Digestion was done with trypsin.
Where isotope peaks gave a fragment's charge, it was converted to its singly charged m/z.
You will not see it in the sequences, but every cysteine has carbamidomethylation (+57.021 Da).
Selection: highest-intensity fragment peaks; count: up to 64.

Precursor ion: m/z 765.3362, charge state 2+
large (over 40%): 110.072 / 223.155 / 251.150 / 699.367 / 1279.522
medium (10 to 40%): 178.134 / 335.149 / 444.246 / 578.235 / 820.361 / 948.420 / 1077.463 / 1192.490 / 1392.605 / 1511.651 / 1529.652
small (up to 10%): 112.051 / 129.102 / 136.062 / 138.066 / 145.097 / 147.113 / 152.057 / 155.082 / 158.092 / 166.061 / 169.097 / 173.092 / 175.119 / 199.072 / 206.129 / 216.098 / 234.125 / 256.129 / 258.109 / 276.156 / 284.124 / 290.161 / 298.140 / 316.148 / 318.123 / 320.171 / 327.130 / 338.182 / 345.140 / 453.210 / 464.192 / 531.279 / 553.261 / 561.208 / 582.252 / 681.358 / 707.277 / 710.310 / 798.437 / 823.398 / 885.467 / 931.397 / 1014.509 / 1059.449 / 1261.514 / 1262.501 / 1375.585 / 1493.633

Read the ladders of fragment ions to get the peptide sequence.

Neutral mass 1528.658 Da (precursor m/z 765.3362, 2+).

The y-ion series, read from the C-terminus, with a start of 19.018 (water plus a proton):
y1 175.119: +156.101 = R
y2 335.149: +160.030 = C(+57.02)
y3 464.192: +129.043 = E
y4 578.235: +114.043 = N
y5 707.277: +129.042 = E
y6 820.361: +113.084 = L/I
y7 948.420: +128.059 = Q
y8 1077.463: +129.043 = E
y9 1192.490: +115.027 = D
y10 1279.522: +87.032 = S
y11 1392.605: +113.083 = L/I
MH+ - last y ion: 137.06 = H

b series read N-terminus first; origin at a proton (1.007):
b2 251.150: +250.143 = a mass that would fit H + L/I
b3 338.182: +87.032 = S
b4 453.210: +115.028 = D
b5 582.252: +129.042 = E
b6 710.310: +128.058 = Q
b7 823.398: +113.088 = L/I

HLSDEQLENECR, calculated mass 1528.658 Da, is the peptide that was matched. Note that the steps do not separate L from I.

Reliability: 99%
Explained peaks: imm. H 110.072, y(1)-NH3 158.092, y(1) 175.119, a(2) 223.155, b(2) 251.150, int. EQ 258.109, int. LSD-H2O 298.140, int. LSD 316.148, y(2)-NH3 318.123, b(3)-H2O 320.171, y(2) 335.149, b(3) 338.182, b(4) 453.210, y(3) 464.192, y(4)-NH3 561.208, y(4) 578.235, b(5) 582.252, y(5) 707.277, b(6) 710.310, y(6) 820.361, b(7) 823.398, y(7)-NH3 931.397, y(7) 948.420, y(8)-H2O 1059.449, y(8) 1077.463, y(9) 1192.490, y(10)-H2O 1261.514, y(10)-NH3 1262.501, y(10) 1279.522, y(11)-NH3 1375.585, y(11) 1392.605